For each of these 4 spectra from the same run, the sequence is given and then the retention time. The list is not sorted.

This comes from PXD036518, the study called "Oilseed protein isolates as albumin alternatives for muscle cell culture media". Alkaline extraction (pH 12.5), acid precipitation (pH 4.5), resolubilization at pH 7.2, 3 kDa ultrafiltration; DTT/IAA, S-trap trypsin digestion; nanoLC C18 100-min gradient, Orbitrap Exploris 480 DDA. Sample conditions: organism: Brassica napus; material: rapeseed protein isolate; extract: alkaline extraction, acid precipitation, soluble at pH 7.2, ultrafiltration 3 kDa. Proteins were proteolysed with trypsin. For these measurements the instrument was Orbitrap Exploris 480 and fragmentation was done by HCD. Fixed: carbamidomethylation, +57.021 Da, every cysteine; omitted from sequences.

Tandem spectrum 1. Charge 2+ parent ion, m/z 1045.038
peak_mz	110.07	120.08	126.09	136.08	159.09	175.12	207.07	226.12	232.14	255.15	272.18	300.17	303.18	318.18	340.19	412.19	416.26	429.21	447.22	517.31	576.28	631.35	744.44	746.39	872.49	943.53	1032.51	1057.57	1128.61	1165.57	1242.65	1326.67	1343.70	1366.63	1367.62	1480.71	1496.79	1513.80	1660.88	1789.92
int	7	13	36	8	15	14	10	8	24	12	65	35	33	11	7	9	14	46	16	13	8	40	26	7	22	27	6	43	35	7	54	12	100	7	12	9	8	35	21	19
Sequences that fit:
1. WIEFK(ac)TNANAQINTLAGR	highly likely
Fragment assignments:
mz,ion
120.08,imm F
126.09,imm K(ac)-NH3
159.09,imm W
175.12,y(1)
232.14,y(2)
272.18,a(2)
300.17,b(2)
303.18,y(3)
318.18,internal FK(ac)
416.26,y(4)
429.21,b(3)
447.22,internal EFK(ac)
517.31,y(5)
576.28,b(4)
631.35,y(6)
744.44,y(7)
746.39,b(5)
872.49,y(8)
943.53,y(9)
1032.51,b(8)
1057.57,y(10)
1128.61,y(11)
1242.65,y(12)
1326.67,y(13)-NH3
1343.70,y(13)
1496.79,y(14)-NH3
1513.80,y(14)
1660.88,y(15)
1789.92,y(16)
RT: 56.2 min

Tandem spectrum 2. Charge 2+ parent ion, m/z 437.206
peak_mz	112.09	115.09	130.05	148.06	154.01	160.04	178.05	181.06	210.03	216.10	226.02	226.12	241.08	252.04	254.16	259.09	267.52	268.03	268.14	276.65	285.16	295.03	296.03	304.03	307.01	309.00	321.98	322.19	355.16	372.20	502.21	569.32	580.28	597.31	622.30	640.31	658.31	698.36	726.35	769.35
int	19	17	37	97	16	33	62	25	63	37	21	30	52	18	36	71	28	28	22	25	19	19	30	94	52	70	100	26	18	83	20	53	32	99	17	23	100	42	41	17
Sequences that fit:
1. SQRPQEE	highly likely
Fragment assignments:
mz,ion
112.09,imm R-NH3
130.05,y(1)-H2O
148.06,y(1)
216.10,b(2)
259.09,y(2)-H2O
355.16,b(6)-NH3²⁺
372.20,b(3)
502.21,y(4)
569.32,a(5)
580.28,b(5)-NH3
597.31,b(5)
640.31,y(5)-H2O
658.31,y(5)
698.36,a(6)
726.35,b(6)
769.35,y(6)-NH3
RT: 19.8 min

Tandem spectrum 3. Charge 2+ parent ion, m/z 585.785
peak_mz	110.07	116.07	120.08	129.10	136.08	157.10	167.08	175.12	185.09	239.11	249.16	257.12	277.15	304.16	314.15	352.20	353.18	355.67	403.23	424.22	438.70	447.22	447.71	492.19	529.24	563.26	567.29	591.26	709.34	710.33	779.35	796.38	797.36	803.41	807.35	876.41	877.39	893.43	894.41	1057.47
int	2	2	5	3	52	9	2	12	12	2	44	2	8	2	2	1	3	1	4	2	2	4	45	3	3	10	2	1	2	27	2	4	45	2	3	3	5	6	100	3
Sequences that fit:
1. IYPSFCVQ(deam)R	almost certain
Fragment assignments:
mz,ion
120.08,imm F
136.08,imm Y
157.10,internal PS-CO
167.08,internal PS-H2O
175.12,y(1)
185.09,internal PS
249.16,a(2)
277.15,b(2)
304.16,y(2)
355.67,y(5)²⁺
403.23,y(3)
438.70,y(7)-H2O²⁺
447.71,y(7)²⁺
492.19,internal PSFC
529.24,y(8)²⁺
563.26,y(4)
591.26,internal PSFCV
710.33,y(5)
779.35,y(6)-H2O
797.36,y(6)
876.41,y(7)-H2O
877.39,y(7)-NH3
894.41,y(7)
1057.47,y(8)
RT: 45.4 min

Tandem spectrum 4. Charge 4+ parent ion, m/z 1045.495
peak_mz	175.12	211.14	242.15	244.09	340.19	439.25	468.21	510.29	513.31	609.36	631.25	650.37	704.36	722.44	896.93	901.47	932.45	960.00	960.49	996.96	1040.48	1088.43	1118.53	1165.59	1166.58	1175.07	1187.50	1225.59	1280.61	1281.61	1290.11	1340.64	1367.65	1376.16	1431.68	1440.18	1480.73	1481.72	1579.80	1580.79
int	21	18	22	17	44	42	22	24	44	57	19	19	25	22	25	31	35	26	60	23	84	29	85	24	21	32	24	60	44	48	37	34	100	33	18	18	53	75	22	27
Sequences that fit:
1. NECNLDNLDVLQATETIK(fo)SEAGQIEYWDHNHPQIR	highly likely
Fragment assignments:
mz,ion
175.12,y(1)
242.15,internal LQ
244.09,b(2)
513.31,y(4)
631.25,b(5)
650.37,y(5)
896.93,y(14)²⁺
901.47,y(7)
932.45,y(15)²⁺
996.96,y(16)²⁺
1040.48,y(17)²⁺
1088.43,b(9)
1118.53,y(18)²⁺
1175.07,y(19)²⁺
1187.50,b(10)
1225.59,y(20)²⁺
1281.61,y(21)-NH3²⁺
1290.11,y(21)²⁺
1340.64,y(22)²⁺
1367.65,y(23)-NH3²⁺
1376.16,y(23)²⁺
1431.68,y(24)-NH3²⁺
1440.18,y(24)²⁺
RT: 63.7 min